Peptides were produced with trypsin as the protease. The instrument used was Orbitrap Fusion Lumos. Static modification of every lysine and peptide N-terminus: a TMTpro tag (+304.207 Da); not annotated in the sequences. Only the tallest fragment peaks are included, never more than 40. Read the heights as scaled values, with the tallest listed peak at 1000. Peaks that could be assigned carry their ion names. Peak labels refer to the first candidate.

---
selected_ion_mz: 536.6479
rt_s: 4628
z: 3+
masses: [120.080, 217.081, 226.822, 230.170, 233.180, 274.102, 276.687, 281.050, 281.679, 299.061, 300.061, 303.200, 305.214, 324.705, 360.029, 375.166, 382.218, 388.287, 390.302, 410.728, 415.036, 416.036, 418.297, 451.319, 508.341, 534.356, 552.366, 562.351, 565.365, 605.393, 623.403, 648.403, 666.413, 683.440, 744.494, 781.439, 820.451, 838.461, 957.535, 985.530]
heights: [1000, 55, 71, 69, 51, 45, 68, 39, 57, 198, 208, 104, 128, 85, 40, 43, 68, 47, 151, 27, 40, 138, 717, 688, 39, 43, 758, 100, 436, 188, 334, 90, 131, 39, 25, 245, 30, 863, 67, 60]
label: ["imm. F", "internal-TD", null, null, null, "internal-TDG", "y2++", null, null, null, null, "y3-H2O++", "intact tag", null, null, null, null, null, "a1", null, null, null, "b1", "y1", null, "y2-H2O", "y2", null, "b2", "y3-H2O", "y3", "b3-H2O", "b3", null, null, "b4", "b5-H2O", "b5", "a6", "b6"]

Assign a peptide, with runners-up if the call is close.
{"IFTDGFATK": 0.99}

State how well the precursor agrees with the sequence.
Theory gives m/z 536.6478; the error is then +0.2 ppm.